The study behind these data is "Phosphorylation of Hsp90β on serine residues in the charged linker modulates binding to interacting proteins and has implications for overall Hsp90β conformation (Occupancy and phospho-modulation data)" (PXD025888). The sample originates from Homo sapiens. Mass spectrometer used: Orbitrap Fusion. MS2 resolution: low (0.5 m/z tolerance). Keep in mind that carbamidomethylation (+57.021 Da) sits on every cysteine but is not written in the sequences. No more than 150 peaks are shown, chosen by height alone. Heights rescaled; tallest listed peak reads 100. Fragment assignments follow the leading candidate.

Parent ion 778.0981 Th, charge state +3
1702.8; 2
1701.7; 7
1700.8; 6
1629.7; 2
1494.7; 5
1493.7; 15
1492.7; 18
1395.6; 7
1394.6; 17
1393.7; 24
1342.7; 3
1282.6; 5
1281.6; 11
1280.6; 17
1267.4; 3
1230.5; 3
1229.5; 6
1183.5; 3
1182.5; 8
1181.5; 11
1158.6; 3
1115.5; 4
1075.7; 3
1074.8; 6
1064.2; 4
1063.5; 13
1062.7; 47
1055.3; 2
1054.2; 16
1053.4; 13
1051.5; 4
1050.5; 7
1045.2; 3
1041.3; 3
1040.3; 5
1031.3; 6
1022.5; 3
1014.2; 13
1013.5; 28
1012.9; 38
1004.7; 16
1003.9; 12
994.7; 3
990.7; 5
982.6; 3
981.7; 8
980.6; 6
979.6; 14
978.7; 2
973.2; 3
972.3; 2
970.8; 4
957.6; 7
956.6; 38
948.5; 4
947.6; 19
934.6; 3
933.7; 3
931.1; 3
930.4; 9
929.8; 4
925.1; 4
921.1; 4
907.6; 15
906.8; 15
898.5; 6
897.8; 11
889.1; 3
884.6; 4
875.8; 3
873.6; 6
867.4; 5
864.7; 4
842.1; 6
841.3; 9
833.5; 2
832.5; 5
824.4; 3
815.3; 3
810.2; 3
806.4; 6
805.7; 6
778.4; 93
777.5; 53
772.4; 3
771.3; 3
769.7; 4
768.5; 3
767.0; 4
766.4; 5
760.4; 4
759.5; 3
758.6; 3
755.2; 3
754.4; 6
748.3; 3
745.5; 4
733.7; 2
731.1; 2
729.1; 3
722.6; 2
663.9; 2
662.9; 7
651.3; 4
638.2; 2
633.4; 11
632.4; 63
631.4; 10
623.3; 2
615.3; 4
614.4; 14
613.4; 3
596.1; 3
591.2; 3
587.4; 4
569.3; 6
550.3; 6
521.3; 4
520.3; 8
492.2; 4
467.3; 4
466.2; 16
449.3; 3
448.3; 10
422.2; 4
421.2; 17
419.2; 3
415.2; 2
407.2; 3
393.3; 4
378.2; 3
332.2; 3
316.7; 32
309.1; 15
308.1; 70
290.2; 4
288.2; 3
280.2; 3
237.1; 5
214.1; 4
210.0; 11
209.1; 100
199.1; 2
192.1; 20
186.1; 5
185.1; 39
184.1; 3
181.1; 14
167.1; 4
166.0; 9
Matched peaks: 181.1 is a2; 185.1 is y1; 192.1 is b2-NH3; 209.1 is b2; 280.2 is a3; 290.2 is b3-H2O; 308.1 is b3; 316.7 is y5^2; 421.2 is b4; 422.2 is b4 isotope; 520.3 is b5; 614.4 is y5-H2O; 632.4 is y5; 633.4 is y5 isotope; 651.3 is b6; 662.9 is y11^2; 841.3 is y15^2; 906.8 is y16^2; 930.4 is y8-NH3; 947.6 is y8 or y17-H2O^2; 956.6 is y17^2; 1012.9 is y18^2; 1062.7 is y19^2; 1158.6 is y10; 1700.8 is b16; 1701.7 is b16 isotope
Ranked matches:
* AHVIVMAATNR[+10.0083]PNSIDPALR[+10.0083]R[+10.0083] - very high, 99%
Mods: a heavy SILAC label on R11, a heavy SILAC label on R20 and a heavy SILAC label on R21
Theoretical neutral mass: 2331.2736 Da
Precursor error: -0.5 ppm
Source protein: Transitional endoplasmic reticulum ATPase (VCP, P55072)
Observed mass: 2331.272 Da